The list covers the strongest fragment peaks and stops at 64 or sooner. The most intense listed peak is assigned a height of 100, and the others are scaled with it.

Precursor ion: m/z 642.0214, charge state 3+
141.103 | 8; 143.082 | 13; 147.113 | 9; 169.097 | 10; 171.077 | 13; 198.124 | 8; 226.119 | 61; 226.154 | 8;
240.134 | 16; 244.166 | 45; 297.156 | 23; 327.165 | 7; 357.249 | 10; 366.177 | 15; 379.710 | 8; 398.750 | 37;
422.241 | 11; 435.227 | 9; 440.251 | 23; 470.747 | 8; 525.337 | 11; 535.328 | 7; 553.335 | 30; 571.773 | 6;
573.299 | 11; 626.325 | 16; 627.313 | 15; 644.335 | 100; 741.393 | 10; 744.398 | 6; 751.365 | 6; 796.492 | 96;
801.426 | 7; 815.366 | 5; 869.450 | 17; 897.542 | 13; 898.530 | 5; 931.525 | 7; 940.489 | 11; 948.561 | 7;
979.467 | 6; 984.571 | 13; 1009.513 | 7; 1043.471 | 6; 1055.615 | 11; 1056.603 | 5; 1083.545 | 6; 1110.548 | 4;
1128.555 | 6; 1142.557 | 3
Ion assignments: 147.113 (y(1) +K) | 244.166 (y(2) +P) | 357.249 (y(3) +L) | 796.492 (y(8)) | 398.750 (y(8) 2+) | 897.542 (y(9) +T) | 984.571 (y(10) +S) | 1055.615 (y(11) +A) | 573.299 (b(5)) | 644.335 (b(6) +A) | 741.393 (b(7) +P) | 869.450 (b(8) +Q) | 435.227 (b(8) 2+) | 940.489 (b(9) +A) | 470.747 (b(9) 2+) | 1128.555 (b(11) +ST) | 226.154 (y(2)-H2O) | 240.134 (b(2)-NH3) | 626.325 (b(6)-H2O) | 627.313 (b(6)-NH3) | 1009.513 (b(10)-H2O) | 1110.548 (b(11)-H2O) | 141.103 (int AP-CO) | 143.082 (int AA) | 169.097 (int AP) | 198.124 (int PQ-CO) | 226.119 (int PQ) | 297.156 (int APQ) | 327.165 (int PAAS) | 440.251 (int PAASL) | 553.335 (int PAASLL)
ID: KQQSTAPQASTPAASLLPK
Probability correct: 99%
Close rivals: n/a
Calculated monoisotopic mass: 1923.0425 Da | Bond coverage: 10 of 18 | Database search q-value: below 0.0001 | Observed mass: 1923.042 Da

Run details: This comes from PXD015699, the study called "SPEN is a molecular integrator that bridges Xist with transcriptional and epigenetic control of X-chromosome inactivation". Organism(s): Mus musculus. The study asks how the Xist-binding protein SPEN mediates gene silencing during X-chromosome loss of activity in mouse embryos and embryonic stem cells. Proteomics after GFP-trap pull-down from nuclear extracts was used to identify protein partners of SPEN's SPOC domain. Conditions of this sample: material: nuclear extract; extract: GFP-trap immunoprecipitate. Proteolytic enzyme: trypsin. Data were collected with HCD fragmentation on Q Exactive HF-X.